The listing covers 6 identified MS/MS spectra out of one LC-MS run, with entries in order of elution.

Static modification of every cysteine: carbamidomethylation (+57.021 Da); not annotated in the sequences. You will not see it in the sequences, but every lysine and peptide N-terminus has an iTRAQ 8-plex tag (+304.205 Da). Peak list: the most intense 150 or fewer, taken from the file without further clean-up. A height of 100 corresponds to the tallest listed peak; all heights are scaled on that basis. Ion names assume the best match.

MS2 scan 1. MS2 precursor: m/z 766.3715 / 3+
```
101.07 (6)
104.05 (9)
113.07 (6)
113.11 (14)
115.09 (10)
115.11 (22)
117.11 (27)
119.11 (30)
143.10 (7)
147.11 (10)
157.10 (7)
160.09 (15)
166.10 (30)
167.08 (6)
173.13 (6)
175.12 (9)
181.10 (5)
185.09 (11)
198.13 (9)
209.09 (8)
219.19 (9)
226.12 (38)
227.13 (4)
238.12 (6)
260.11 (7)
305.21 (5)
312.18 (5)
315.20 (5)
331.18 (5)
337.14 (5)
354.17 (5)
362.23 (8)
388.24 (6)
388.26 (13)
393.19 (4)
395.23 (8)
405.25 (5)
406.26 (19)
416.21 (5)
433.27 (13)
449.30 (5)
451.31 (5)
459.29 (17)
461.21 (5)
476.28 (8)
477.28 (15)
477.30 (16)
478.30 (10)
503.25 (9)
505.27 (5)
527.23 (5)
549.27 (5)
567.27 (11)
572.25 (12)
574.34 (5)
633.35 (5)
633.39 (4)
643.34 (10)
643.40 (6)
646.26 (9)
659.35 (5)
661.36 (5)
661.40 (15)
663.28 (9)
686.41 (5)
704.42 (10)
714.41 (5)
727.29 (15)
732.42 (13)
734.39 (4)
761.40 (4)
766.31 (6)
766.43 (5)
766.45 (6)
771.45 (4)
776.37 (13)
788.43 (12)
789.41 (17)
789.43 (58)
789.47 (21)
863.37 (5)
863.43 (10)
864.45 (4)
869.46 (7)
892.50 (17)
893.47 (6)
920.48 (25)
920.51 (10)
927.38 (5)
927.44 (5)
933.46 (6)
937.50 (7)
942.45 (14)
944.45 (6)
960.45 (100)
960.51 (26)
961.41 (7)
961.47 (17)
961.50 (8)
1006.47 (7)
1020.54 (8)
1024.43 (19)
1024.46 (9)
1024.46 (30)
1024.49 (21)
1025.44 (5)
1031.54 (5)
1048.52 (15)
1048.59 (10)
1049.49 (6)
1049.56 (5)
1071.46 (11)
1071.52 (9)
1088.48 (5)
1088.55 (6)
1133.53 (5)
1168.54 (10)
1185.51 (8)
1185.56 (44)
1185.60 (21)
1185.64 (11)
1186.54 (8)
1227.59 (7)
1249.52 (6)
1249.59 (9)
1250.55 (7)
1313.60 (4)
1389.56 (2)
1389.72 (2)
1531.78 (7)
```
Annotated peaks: imm. Q at 101.07 | imm. M at 104.05 | reporter ion at 113.11 | reporter ion at 115.11 | reporter ion at 117.11 | reporter ion at 119.11 | y1 at 175.12 | y3 at 393.19 | b1 at 406.26 | a2 at 449.30 | b2-H2O at 459.29 | b2 at 477.30 | b2 M+1 at 478.30 | y6-CH4SO at 663.28 | b5-H2O at 714.41 | y6 at 727.29 | b5 at 732.42 | y7-CH4SO at 776.37 | b6 at 789.43 | b7 at 920.48 | y9-CH4SO at 960.45 | y9 at 1024.46
ID: TAPSAGMQPQPSLCSSAM[+15.9949]R
Conf.: 0.90
Also possible: none found
Modifications: oxidation on M18
Elemental formula: C86[13C]7H157N28[15N]O32S3
Intensity explained: 30%
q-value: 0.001

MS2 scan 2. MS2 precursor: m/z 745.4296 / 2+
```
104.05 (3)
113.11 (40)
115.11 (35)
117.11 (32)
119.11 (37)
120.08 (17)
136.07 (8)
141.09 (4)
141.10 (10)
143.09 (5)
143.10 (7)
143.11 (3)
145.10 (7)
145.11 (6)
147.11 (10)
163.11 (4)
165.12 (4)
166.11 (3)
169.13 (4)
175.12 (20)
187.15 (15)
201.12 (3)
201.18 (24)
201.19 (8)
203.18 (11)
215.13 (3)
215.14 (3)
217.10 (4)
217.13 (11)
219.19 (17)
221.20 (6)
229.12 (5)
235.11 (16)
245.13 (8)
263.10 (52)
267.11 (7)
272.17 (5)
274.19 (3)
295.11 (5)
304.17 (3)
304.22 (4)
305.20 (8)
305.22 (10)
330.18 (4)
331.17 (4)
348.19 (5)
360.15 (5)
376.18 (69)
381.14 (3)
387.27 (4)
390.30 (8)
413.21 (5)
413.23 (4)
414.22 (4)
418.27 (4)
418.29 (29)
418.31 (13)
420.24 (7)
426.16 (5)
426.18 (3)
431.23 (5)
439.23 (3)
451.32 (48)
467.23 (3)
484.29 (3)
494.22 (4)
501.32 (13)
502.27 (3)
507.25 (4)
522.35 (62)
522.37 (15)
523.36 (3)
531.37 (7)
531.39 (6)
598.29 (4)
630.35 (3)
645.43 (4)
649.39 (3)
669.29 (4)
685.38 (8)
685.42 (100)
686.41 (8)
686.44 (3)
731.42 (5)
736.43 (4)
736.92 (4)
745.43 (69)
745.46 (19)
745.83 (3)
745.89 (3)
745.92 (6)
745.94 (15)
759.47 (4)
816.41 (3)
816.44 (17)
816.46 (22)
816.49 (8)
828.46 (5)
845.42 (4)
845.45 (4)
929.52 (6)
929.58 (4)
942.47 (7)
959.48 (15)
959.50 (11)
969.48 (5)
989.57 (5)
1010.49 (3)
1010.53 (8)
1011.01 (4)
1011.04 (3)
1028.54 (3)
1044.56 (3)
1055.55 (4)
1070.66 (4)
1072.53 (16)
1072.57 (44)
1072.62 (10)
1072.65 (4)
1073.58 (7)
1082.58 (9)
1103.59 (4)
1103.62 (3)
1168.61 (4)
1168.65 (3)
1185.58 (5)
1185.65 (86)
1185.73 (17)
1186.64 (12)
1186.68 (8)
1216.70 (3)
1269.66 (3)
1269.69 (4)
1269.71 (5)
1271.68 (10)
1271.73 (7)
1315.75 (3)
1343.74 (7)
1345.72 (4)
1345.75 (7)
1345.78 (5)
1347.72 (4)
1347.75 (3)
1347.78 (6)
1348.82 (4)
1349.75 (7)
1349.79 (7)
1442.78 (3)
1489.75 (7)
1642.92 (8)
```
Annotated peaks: reporter ion at 113.11 | reporter ion at 115.11 | reporter ion at 117.11 | reporter ion at 119.11 | y1 at 175.12 | y2 at 274.19 | y3 at 387.27 | a1 at 390.30 | y7-H2O 2+ at 414.22 | b1 at 418.29 | y4-NH3 at 484.29 | y4 at 501.32 | b2 at 531.39 | y5 at 630.35 | b3 at 645.43 | y6 at 731.42 | prec-H2O 2+ at 736.43 | prec-NH3 2+ at 736.92 | prec 2+ at 745.43 | b4 at 759.47 | y7 at 845.45 | y8-NH3 at 942.47 | y8 at 959.48 | b6 at 989.57 | y9-NH3 at 1055.55 | y9 at 1072.57 | y9 M+1 at 1073.58 | b7 at 1103.59 | b8 at 1216.70 | b9 at 1315.75
ID: IINNTENLVR
Conf.: 0.99
Also possible: none found
Modifications: only the fixed ones
Elemental formula: C57[13C]7H112N19[15N]O20
Intensity explained: 26%
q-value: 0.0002

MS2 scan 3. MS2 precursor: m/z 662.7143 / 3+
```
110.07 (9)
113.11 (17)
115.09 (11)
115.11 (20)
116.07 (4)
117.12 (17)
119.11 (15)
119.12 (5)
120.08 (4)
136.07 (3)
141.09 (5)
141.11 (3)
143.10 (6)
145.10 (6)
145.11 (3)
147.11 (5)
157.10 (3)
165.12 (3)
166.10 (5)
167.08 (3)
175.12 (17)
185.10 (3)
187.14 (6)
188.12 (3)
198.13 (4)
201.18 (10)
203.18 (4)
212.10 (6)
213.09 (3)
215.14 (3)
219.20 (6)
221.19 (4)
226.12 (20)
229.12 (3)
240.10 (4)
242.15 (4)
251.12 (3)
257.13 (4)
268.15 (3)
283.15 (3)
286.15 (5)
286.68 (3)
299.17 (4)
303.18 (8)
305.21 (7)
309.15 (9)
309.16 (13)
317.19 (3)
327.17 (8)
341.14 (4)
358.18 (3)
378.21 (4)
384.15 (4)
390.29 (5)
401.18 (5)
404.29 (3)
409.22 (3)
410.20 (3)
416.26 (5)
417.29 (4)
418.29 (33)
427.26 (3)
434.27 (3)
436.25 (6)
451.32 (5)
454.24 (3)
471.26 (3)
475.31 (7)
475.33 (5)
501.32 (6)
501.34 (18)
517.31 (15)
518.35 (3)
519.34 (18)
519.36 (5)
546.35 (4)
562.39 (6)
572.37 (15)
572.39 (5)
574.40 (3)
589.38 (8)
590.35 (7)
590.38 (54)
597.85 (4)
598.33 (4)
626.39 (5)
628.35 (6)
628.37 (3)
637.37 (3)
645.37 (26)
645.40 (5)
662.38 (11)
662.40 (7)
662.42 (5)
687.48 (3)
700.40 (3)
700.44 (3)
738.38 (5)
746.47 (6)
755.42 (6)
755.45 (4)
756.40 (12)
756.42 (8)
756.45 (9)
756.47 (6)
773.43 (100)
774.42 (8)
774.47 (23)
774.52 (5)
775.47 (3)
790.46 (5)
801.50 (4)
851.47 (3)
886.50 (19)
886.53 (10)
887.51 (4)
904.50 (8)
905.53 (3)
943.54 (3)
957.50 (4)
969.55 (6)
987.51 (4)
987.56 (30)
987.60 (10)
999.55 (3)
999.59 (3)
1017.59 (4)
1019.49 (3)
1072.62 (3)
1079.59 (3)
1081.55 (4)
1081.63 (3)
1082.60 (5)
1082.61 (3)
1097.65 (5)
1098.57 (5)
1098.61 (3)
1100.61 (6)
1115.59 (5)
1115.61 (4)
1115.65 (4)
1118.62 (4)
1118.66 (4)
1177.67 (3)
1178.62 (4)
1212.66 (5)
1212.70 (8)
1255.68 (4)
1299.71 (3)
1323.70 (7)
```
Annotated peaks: reporter ion at 113.11 | reporter ion at 115.11 | reporter ion at 117.12 | reporter ion at 119.11 | y1 at 175.12 | internal TI-CO at 187.14 | internal TI at 215.14 | internal PQ at 226.12 | internal IQ at 242.15 | internal QQ at 257.13 | y2-NH3 at 286.15 | y2 at 303.18 | cleaved tag at 305.21 | y6-H2O 2+ at 378.21 | a1 at 390.29 | internal PSPQ at 410.20 | y3 at 416.26 | b1 at 418.29 | b2-H2O at 501.34 | y4 at 517.31 | b2 at 519.34 | a3 at 562.39 | b3-H2O at 572.37 | b3 at 590.38 | y10-NH3 2+ at 598.33 | y5-NH3 at 628.35 | y5 at 645.37 | a5 at 746.47 | y6-H2O at 755.42 | y6-NH3 at 756.40 | b5-H2O at 756.45 | y6 at 773.43 | b5 at 774.47 | y7 at 886.50 | y7 M+1 at 887.51 | y8-H2O at 969.55 | y8 at 987.56 | b7 at 999.59 | a8 at 1072.62 | b8-H2O at 1082.60 | y9-NH3 at 1098.57 | b8 at 1100.61 | y9 at 1115.61 | y10 at 1212.66 | y11 at 1299.71
ID: LTAPSPQTIQQTLQR
Conf.: 0.99
Also possible: none found
Modifications: only the fixed ones
Elemental formula: C79[13C]7H148N25[15N]O27
Intensity explained: 55%
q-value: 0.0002

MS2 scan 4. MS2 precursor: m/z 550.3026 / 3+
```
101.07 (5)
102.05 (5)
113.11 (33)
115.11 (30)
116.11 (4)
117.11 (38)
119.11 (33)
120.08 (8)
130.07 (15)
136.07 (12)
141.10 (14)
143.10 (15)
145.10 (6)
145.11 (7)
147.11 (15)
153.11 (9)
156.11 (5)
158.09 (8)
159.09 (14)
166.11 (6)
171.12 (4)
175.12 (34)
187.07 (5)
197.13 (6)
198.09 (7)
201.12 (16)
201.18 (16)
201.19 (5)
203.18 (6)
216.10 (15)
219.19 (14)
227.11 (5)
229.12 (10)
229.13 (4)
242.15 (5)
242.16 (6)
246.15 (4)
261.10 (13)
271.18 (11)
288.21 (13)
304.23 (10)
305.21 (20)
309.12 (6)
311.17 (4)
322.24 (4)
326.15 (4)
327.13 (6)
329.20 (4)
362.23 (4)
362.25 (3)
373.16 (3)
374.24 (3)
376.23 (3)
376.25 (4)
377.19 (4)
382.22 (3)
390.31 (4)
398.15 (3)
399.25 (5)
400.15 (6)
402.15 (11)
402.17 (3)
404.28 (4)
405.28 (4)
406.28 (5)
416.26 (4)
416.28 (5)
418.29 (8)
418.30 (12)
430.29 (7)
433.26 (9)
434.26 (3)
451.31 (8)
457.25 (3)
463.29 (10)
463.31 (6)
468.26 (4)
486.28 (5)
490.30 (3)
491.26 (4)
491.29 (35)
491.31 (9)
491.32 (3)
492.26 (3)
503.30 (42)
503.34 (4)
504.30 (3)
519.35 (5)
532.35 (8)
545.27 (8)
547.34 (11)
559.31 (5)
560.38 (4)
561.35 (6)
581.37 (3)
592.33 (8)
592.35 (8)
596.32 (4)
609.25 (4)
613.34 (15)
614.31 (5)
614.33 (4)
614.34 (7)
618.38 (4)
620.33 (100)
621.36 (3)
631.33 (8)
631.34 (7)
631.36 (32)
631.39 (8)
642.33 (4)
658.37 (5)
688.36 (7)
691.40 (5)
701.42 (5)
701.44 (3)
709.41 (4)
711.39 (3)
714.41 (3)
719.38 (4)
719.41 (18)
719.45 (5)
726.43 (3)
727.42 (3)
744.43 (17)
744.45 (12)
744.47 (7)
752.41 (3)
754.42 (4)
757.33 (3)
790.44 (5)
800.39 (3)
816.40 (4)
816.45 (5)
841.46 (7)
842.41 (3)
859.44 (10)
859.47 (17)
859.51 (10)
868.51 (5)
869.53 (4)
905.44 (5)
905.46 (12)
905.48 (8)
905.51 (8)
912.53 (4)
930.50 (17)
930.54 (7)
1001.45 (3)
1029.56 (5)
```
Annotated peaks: imm. Q at 101.07 | imm. E at 102.05 | reporter ion at 113.11 | reporter ion at 115.11 | reporter ion at 116.11 | reporter ion at 117.11 | reporter ion at 119.11 | y1-NH3 at 158.09 | imm. W at 159.09 | y1 at 175.12 | internal AD at 187.07 | internal EV-CO at 201.12 | internal EV at 229.12 | y2-NH3 at 271.18 | y2 at 288.21 | cleaved tag at 305.21 | y3 at 416.26 | a1 at 463.29 | y4-NH3 at 486.28 | b1 at 491.29 | y4 at 503.30 | y4 M+1 at 504.30 | a2 at 592.33 | y5-H2O at 613.34 | y5-NH3 at 614.33 | y5-H2O M+1 at 614.34 | b2 at 620.33 | y5 at 631.36 | a3 at 691.40 | b3 at 719.41 | y6-H2O at 726.43 | y6-NH3 at 727.42 | y6 at 744.43 | b4 at 790.44 | y7-H2O at 841.46 | y7 at 859.47 | b5 at 905.46 | y8 at 930.50 | y9 at 1029.56
ID: WEVADLQSQLR
Conf.: 0.99
Also possible: none found
Modifications: only the fixed ones
Elemental formula: C66[13C]7H117N20[15N]O22
Intensity explained: 49%
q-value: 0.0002

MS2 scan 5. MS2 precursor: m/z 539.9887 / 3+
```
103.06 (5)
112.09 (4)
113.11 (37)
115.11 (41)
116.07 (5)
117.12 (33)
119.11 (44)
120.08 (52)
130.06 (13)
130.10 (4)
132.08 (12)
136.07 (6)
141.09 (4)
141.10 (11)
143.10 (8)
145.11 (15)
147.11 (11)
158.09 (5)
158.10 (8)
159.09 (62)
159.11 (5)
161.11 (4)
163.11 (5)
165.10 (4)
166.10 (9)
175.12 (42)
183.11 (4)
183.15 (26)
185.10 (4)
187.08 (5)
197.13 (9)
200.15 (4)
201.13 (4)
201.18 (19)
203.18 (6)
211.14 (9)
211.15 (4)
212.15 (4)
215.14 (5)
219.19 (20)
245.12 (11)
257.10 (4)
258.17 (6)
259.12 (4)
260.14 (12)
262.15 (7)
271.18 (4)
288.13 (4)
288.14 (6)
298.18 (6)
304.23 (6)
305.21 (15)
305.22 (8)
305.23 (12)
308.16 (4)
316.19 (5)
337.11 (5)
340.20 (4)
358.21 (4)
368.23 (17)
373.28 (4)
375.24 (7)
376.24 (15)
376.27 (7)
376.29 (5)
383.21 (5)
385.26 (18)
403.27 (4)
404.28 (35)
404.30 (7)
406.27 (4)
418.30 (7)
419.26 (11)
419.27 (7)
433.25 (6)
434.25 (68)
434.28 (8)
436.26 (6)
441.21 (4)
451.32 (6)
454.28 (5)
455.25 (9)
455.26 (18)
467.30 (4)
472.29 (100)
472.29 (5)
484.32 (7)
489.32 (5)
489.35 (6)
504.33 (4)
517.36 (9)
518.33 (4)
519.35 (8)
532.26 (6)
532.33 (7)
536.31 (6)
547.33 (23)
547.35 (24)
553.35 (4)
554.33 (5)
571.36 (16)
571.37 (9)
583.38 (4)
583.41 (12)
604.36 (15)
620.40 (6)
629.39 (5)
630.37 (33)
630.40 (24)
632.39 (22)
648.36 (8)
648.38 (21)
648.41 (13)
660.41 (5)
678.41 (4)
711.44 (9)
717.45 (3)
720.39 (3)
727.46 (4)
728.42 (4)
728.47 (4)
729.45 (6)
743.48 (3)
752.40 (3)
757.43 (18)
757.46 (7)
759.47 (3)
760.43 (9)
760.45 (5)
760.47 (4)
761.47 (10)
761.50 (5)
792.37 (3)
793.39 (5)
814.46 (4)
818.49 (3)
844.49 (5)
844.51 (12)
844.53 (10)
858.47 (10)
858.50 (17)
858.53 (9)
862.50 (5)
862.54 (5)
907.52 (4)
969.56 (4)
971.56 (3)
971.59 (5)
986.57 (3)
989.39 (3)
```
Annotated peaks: reporter ion at 113.11 | reporter ion at 115.11 | reporter ion at 117.12 | reporter ion at 119.11 | y1 at 175.12 | y2-NH3 at 271.18 | y3-NH3 at 368.23 | a1 at 376.29 | y3 at 385.26 | b1 at 404.28 | y4-NH3 at 467.30 | y4 at 484.32 | b2 at 517.36 | y5 at 583.38 | b3 at 632.39 | y6 at 711.44 | b4 at 760.45 | y7 at 858.53 | b5 at 907.52 | y8-NH3 at 969.56 | y8 at 986.57
ID: VLDQFQVVPLR
Conf.: 0.90
Also possible: none found
Modifications: only the fixed ones
Elemental formula: C68[13C]7H124N19[15N]O19
Intensity explained: 22%
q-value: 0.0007

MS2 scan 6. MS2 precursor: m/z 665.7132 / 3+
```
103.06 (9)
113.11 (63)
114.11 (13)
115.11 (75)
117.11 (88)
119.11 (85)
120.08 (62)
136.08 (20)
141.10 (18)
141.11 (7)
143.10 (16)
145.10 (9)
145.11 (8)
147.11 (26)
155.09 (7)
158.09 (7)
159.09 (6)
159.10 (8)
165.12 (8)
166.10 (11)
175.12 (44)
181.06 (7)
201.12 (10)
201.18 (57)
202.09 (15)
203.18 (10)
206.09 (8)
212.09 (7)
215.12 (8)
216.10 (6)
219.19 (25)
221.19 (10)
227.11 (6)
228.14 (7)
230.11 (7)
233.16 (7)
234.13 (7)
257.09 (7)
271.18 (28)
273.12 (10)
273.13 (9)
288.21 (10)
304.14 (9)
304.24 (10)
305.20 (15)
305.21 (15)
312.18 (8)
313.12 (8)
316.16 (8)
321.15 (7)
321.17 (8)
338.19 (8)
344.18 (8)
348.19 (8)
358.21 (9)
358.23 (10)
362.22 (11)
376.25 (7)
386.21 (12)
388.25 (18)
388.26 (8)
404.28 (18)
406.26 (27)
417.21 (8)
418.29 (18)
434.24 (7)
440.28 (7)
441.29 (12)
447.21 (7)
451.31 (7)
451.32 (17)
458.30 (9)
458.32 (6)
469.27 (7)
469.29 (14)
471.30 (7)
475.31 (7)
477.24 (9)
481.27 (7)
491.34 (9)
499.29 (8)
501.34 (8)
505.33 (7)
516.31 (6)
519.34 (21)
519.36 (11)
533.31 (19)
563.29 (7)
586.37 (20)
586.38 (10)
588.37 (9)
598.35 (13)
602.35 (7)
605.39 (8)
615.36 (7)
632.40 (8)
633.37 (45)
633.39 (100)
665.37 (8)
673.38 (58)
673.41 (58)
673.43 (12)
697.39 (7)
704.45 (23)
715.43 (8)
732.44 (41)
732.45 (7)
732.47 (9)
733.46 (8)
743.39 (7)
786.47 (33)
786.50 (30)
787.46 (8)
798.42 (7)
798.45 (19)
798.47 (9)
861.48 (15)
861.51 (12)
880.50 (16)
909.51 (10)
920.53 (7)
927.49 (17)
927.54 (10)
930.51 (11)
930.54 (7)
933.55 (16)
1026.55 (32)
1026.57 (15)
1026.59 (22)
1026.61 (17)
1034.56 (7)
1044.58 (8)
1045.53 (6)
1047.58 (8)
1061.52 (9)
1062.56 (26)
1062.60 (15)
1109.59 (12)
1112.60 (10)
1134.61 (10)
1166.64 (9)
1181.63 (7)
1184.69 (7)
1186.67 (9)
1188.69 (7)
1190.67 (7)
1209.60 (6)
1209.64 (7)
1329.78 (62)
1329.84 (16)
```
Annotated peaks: reporter ion at 113.11 | reporter ion at 114.11 | reporter ion at 115.11 | reporter ion at 117.11 | reporter ion at 119.11 | y1-NH3 at 158.09 | y1 at 175.12 | y2-NH3 at 271.18 | internal FIS at 348.19 | b1 at 406.26 | y4-NH3 at 441.29 | y4 at 458.30 | a2 at 491.34 | b2-H2O at 501.34 | b2 at 519.34 | y6 at 586.37 | a3 at 605.39 | b3 at 633.39 | y7 at 673.41 | a4 at 704.45 | b4-NH3 at 715.43 | b4 at 732.47 | y8 at 786.47 | b5 at 861.51 | b6-H2O at 930.51 | y9 at 933.55 | b7-NH3 at 1045.53 | y10 at 1047.58 | b7 at 1062.56 | y11 at 1134.61 | b8 at 1209.64
ID: TLNVESNFISGAGILR
Conf.: 0.99
Also possible: none found
Modifications: only the fixed ones
Elemental formula: C81[13C]7H147N24[15N]O27
Intensity explained: 36%
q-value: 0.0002

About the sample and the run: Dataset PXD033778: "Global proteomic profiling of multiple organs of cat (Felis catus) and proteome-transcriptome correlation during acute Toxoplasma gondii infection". The sample is from Felis catus. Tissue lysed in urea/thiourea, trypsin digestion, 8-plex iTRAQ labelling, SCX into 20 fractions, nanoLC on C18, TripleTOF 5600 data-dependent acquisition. Conditions of this sample: time: 7 days post-infection. Proteolysis was carried out with trypsin. Run on TripleTOF 5600.